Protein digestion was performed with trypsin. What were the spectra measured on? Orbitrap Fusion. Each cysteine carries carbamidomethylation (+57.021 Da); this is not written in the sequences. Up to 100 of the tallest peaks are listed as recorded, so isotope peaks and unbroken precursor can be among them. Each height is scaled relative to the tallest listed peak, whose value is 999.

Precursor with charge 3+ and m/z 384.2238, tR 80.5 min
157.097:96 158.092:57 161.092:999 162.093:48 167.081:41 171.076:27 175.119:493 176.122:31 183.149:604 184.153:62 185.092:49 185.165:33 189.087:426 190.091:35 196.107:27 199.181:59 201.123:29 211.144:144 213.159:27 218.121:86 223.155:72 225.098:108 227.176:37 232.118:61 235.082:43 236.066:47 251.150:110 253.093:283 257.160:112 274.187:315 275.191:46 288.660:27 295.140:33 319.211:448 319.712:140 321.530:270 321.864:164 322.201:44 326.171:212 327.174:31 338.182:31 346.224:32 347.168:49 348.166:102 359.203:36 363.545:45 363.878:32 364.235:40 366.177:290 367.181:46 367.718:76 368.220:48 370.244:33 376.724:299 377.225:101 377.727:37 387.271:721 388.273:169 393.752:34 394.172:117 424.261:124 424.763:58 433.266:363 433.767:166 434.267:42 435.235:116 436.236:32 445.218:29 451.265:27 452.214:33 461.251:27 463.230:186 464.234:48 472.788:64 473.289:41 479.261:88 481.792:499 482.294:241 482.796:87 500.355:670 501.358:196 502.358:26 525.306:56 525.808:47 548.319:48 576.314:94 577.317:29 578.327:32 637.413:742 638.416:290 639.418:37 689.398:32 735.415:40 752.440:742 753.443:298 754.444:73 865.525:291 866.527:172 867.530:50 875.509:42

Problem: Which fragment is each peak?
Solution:
175.119: y(1) +R
274.187: y(2) +V
387.271: y(3) +I
500.355: y(4) +L
637.413: y(5) +H
319.211: y(5)(2+)
752.440: y(6) +D
376.724: y(6)(2+)
865.525: y(7) +L
433.266: y(7)(2+)
481.792: y(8)(2+) +P
321.530: y(8)(3+)
525.306: y(9)(2+) +S
189.087: b(2) +TS
158.092: y(1)-NH3
257.160: y(2)-NH3
370.244: y(3)-NH3
735.415: y(6)-NH3
367.718: y(6)-H2O(2+)
424.261: y(7)-H2O(2+)
472.788: y(8)-H2O(2+)
171.076: b(2)-H2O
161.092: a(2)
157.097: internal-SP-CO
167.081: internal-SP-H2O
183.149: internal-PL-CO
185.092: internal-SP
185.165: internal-IV-CO
199.181: internal-LI-CO
211.144: internal-PL
213.159: internal-IV
223.155: internal-HL-CO
225.098: internal-DH-CO
227.176: internal-LI
251.150: internal-HL
253.093: internal-DH
326.171: internal-PLD
364.235: internal-HLI
366.177: internal-LDH
463.230: internal-PLDH
479.261: internal-LDHL
576.314: internal-PLDHL
689.398: internal-PLDHLI
162.093: a(2) 13C
176.122: y(1) 13C
184.153: internal-PL-CO 13C
190.091: b(2) 13C
275.191: y(2) 13C
319.712: y(5)(2+) 13C
321.864: y(8)(3+) 13C
322.201: y(8)(3+) 13C2
327.174: internal-PLD 13C
367.181: internal-LDH 13C
368.220: y(6)-H2O(2+) 13C
377.225: y(6)(2+) 13C
377.727: y(6)(2+) 13C2
388.273: y(3) 13C
424.763: y(7)-H2O(2+) 13C
433.767: y(7)(2+) 13C
434.267: y(7)(2+) 13C2
464.234: internal-PLDH 13C
473.289: y(8)-H2O(2+) 13C
482.294: y(8)(2+) 13C
482.796: y(8)(2+) 13C2
501.358: y(4) 13C
502.358: y(4) 13C2
525.808: y(9)(2+) 13C
577.317: internal-PLDHL 13C
638.416: y(5) 13C
639.418: y(5) 13C2
753.443: y(6) 13C
754.444: y(6) 13C2
866.527: y(7) 13C
867.530: y(7) 13C2

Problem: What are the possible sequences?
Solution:
1) TSPLDHLIVR - 99%